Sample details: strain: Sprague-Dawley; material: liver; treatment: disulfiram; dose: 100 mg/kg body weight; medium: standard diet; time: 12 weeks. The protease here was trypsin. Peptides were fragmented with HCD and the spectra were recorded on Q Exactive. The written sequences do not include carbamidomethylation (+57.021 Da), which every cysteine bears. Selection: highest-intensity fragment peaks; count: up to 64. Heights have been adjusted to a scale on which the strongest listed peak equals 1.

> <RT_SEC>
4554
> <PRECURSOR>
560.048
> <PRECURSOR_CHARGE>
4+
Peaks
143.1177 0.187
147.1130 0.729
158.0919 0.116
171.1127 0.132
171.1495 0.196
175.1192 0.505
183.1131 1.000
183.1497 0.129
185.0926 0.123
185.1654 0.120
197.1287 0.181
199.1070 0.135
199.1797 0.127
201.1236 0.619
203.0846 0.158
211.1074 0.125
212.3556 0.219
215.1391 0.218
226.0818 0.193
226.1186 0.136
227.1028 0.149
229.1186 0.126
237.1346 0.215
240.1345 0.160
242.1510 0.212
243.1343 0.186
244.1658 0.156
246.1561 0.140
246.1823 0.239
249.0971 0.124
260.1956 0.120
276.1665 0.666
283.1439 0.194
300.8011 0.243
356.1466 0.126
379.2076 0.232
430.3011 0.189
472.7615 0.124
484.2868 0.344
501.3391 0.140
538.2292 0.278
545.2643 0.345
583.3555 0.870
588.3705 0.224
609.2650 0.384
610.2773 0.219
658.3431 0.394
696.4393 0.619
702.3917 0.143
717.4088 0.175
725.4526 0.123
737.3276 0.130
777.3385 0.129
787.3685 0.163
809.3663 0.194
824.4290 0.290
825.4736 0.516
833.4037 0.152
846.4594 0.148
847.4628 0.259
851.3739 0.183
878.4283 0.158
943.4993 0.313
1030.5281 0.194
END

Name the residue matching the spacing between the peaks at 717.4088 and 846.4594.
The residue matching the gap of 129.0506 is glutamate (E), residue mass 129.0426.

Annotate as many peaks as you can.
147.1130 y1
246.1823 y2
430.3011 y4
501.3391 y5
588.3705 y6
717.4088 y7
846.4594 y8
943.4993 y9
1030.5281 y10
229.1186 b2
211.1074 b2-H2O
702.3917 b6-H2O
201.1236 a2
356.1466 int. PEE
379.2076 int. LQH

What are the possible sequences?
* EVLQHLETEKSPEESAALVK (99%)
Probably co-isolated: IRVDVLENQAM[Oxidation]DTR [z=3] - y1 175.1192, y2 276.1665, b4 484.2868, y4 538.2292, b5 583.3555, y5 609.2650, b6 696.4393, y6 737.3276